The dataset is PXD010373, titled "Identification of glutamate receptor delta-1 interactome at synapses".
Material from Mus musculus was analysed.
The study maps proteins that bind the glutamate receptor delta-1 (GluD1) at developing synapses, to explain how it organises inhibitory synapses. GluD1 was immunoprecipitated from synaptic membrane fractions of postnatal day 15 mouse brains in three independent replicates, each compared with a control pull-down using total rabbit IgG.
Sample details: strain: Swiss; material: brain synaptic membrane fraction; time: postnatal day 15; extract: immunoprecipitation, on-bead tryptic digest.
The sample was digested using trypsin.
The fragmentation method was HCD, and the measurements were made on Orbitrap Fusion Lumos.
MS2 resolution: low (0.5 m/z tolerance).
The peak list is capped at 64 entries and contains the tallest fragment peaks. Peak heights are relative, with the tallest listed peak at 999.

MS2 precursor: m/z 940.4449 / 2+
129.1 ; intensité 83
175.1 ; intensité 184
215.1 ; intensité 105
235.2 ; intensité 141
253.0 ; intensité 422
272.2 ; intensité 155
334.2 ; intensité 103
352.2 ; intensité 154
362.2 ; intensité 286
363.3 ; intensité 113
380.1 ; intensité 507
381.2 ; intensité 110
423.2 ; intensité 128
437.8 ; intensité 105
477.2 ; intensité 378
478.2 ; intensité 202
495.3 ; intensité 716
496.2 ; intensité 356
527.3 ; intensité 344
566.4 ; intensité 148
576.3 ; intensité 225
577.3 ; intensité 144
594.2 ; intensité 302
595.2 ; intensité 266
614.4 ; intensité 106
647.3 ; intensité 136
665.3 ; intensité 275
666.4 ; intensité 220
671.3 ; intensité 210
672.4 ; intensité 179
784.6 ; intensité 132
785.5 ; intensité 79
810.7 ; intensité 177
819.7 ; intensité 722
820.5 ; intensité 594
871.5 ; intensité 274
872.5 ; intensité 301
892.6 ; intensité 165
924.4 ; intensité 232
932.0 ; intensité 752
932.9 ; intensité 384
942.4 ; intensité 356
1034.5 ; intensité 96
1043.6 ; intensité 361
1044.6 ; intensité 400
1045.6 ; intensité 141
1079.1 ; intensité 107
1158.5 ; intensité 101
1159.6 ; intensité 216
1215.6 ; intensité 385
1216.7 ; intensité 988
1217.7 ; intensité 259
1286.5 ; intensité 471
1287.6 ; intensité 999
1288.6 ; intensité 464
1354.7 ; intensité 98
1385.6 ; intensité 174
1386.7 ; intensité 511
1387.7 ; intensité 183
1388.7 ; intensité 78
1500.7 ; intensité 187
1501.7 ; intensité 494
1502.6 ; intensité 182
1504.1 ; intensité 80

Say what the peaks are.
y1 175.1, a2 215.1, a3 352.2, b3-H2O 362.2, b3 380.1, b3 13C 381.2, b4-H2O 477.2, b4 495.3, y5 527.3, a5 566.4, b5-H2O 576.3, b5 594.2, y6 614.4, b6-H2O 647.3, b6 665.3, y7 671.3, y8 784.6, y8 13C 785.5, y17²⁺ 819.7, y9 871.5, y11 1043.6, y12 1158.5, y13 1215.6, y14 1286.5, y15 1385.6, y16 1500.7

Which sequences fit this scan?
EIHDVAGDGDSLGSPGPTR
Chance of being right: 0.99
Could also be: none close

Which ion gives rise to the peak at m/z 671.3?
The peak at m/z 671.3 comes from y7, that is, the last 7 residues (GSPGPTR), charge 1+.

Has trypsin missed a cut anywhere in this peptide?
None present.

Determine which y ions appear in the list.
y1, y5, y6, y7, y8, y9, y11, y12, y13, y14, y15, y16 and y17.

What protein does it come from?
Centrosomal protein of 170 kDa protein B (Cep170b, Q80U49), residues 1328 to 1346.